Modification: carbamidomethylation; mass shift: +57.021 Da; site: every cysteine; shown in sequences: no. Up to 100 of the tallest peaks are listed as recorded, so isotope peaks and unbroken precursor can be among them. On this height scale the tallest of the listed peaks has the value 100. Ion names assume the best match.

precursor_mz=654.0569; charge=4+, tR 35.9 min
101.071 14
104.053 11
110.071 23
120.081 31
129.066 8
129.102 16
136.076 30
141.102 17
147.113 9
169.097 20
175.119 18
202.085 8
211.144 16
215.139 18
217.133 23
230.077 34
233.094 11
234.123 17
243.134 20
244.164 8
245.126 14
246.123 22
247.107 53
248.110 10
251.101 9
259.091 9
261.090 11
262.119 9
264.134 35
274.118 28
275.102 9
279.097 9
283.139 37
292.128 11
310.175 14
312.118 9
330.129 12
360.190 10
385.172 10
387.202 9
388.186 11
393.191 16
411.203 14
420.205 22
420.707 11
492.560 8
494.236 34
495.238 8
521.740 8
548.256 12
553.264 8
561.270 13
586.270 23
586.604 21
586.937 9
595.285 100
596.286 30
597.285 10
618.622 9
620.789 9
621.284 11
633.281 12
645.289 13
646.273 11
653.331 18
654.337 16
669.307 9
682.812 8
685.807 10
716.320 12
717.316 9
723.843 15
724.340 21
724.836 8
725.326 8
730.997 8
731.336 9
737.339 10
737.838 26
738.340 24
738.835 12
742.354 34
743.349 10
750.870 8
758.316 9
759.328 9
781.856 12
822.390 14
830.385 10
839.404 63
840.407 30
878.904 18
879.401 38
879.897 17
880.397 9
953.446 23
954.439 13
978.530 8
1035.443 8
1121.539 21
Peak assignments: y1 +R = 175.119 | y3 +MS = 393.191 | y4 +T = 494.236 | y5 +T = 595.285 | y6 +F = 742.354 | y7 +P = 839.404 | y7++ = 420.205 | y8 +N = 953.446 | y10 +PA = 1121.539 | y10++ = 561.270 | b2 +QY = 292.128 | y2-NH3 = 245.126 | y6-H2O = 724.340 | y6-NH3 = 725.326 | y7-NH3 = 822.390 | y7-H2O++ = 411.203 | y11-H2O++ = 620.789 | y11-NH3++ = 621.284 | b2-H2O = 274.118 | b2-NH3 = 275.102 | b3-H2O = 387.202 | b3-NH3 = 388.186 | b5-H2O = 645.289 | b5-NH3 = 646.273 | b6-H2O = 716.320 | b7-NH3 = 830.385 | b11-H2O++ = 669.307 | b12-H2O++ = 737.838 | b15-H2O++ = 878.904 | b15-NH3++ = 879.401 | a1 = 101.071 | a2 = 264.134 | int PA-CO = 141.102 | int PA = 169.097 | int IE-CO = 215.139 | int TM = 233.094 | int IE = 243.134 | int EE = 259.091 | int PAN = 283.139 | int EEA-H2O = 312.118 | int EEA = 330.129 | imm M = 104.053 | imm H = 110.071 | imm F = 120.081 | imm Y = 136.076 | y7++ iso1 = 420.707 | y4 iso1 = 495.238 | y5 iso1 = 596.286 | y5 iso2 = 597.285 | b12-H2O++ iso1 = 738.340 | b12-H2O++ iso2 = 738.835 | y7 iso1 = 840.407 | b15-NH3++ iso1 = 879.897 | b15-NH3++ iso2 = 880.397
Sequences that fit: {"QYIEEALQDHQHPANPFTTMSR": "99%"}
Modified residues: none
Chemical formula: C113H169N33O37S
Backbone bonds with an ion: 9 of 21
Protein's organism: Salmo salar
Observed mass: 2612.198 Da
Residues the ladder does not order: Q1-Y2, I3-H12, P13-A14, M20-S21

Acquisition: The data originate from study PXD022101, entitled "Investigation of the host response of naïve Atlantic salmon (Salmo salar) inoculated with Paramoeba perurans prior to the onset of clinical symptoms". Sample source (organism): Salmo salar. Serum diluted in Tris/SDS buffer, reduced with DTT, FASP clean-up, iodoacetamide alkylation, trypsin digestion, C18 StageTip desalting; 60 min C18 nanoLC gradient, Q Exactive data-dependent top-12 HCD, label-free. Sample conditions: material: blood serum. The protease used was trypsin. The mass spectrometer used was Q Exactive, with HCD as the fragmentation method.